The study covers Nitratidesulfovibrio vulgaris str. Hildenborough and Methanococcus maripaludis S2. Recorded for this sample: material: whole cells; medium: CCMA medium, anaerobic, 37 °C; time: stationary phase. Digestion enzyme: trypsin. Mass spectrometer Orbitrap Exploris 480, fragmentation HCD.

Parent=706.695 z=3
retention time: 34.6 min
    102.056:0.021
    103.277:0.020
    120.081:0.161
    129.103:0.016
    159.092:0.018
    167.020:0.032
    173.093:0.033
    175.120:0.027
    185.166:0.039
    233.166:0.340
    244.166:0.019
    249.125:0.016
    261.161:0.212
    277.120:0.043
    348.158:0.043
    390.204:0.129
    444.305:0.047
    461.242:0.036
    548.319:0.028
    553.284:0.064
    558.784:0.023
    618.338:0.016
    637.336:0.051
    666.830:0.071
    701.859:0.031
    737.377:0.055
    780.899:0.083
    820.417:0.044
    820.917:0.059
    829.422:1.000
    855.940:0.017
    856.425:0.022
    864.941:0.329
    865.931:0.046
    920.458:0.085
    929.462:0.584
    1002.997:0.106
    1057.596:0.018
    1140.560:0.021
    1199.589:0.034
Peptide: LFEAPSAESEAAWIGDRIR (very strong, 99%)
Calculated mass: 2117.0542 Da | Share of listed intensity explained: 89% | Bonds covered: 11 of 18 | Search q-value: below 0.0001 | Source protein: DNA 3'-5' helicase (DVU_0453, Q72EW5) | Residues: 770-788 | Order not shown by the fragments: S9-E10, A11-D16, R17-I18
Peak identities:
  829.422 y15(2+)
  929.462 y17(2+)
  233.166 a2
  864.941 y16(2+)
  261.161 b2
  120.081 Imm-F
  390.204 b3
  1002.997 y18(2+)
  920.458 y17-H2O(2+)
  780.899 y14(2+)
  820.917 y15-H2O(2+) 13C
  737.377 y13(2+)
  637.336 y11(2+)
  444.305 y3
  820.417 y15-H2O(2+)
  277.120 internal FE
  348.158 internal FEA
  461.242 b4
  701.859 y12(2+)
  175.120 y1
  856.425 y16-NH3(2+)
  102.056 Imm-E
  159.092 Imm-W
  1057.596 y9
  855.940 y16-H2O(2+)
  249.125 internal FE-CO